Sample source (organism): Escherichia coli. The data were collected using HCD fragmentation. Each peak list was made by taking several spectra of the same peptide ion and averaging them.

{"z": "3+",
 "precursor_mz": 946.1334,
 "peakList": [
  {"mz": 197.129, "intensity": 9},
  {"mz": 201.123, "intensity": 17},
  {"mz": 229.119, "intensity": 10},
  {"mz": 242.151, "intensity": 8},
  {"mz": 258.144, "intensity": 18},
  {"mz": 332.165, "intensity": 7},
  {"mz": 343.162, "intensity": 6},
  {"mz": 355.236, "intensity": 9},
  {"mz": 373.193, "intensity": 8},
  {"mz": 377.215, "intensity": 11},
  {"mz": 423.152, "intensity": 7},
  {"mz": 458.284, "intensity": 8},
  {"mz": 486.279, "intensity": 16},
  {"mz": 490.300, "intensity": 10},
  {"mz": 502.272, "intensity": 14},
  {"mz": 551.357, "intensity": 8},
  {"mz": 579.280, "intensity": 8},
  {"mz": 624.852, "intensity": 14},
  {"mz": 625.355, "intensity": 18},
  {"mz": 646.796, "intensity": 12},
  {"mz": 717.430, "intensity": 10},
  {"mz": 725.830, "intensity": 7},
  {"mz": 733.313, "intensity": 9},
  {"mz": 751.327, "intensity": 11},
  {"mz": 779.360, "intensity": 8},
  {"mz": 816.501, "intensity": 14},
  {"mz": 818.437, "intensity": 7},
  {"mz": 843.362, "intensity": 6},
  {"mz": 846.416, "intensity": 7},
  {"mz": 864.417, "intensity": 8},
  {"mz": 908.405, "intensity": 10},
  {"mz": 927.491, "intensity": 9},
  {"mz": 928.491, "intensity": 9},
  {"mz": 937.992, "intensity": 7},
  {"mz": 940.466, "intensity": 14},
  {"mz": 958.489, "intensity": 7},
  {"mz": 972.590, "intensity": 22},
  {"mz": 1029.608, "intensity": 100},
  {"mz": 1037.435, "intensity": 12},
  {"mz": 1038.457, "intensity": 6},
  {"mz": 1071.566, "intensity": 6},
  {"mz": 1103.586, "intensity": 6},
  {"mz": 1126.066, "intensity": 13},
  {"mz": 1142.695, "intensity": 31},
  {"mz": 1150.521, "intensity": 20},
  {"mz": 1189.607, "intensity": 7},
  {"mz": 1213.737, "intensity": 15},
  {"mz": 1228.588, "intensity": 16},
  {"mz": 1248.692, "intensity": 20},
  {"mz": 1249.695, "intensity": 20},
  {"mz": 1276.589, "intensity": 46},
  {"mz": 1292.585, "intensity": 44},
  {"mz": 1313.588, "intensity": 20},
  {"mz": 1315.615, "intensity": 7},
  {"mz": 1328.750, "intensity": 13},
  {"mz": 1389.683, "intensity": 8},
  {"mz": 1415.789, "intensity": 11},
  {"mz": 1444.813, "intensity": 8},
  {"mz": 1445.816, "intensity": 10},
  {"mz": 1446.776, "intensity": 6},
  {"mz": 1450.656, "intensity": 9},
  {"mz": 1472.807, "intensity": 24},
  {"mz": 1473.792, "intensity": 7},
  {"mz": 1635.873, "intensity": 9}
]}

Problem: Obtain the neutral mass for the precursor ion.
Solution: Result 2835.378 Da; calc: (m/z − 1.00728) × 3.

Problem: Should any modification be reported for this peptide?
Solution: Yes, report carbamidomethylation on C23.

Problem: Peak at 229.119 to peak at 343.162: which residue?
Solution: Between the peaks lies a gap of 114.043, matching asparagine (N), for which the residue mass is 114.043.

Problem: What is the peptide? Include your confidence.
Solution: DLNDKGTTIILTTHYLEEAEMLC(+57.02)R (99%)

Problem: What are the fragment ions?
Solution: {"y4+": 579.28, "y6+": 779.36, "y7+": 908.41, "y8+": 1037.44, "y9+": 1150.52, "y10+": 1313.59, "y11+": 1450.66, "y11++": 725.83, "y19++": 1126.07, "b2+": 229.12, "b3+": 343.16, "b9+": 958.49, "b10+": 1071.57, "a2+": 201.12, "parent-NH3+++": 940.47}

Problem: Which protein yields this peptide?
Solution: Uncharacterized ABC transporter ATP-binding protein YadG (yadG, P36879), residues 181 to 204.

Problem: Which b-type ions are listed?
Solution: b2, b3, b9 and b10.

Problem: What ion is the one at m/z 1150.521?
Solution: The annotation at m/z 1150.521 is y9+, which stands for the last 9 residues (LEEAEMLCR), charge 1+.

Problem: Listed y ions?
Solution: y4, y6, y7, y8, y9, y10, y11 and y19.